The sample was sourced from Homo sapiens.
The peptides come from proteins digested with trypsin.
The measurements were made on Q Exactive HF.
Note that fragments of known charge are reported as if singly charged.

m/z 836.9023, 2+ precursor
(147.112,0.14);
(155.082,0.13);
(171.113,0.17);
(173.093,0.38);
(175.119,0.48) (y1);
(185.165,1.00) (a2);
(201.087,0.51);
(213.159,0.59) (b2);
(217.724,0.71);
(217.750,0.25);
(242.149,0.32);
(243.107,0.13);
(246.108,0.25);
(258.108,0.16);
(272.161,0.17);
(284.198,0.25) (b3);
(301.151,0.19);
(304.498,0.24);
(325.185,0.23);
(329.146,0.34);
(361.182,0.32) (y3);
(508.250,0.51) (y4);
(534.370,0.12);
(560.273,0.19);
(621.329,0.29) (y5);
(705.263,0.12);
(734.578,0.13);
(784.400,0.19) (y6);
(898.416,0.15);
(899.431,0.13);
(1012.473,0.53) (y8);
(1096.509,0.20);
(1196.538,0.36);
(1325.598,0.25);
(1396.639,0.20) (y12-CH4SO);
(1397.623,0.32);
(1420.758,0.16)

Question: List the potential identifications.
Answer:
#1 IVAETM(ox)NNYLFGER (almost certain, 99%)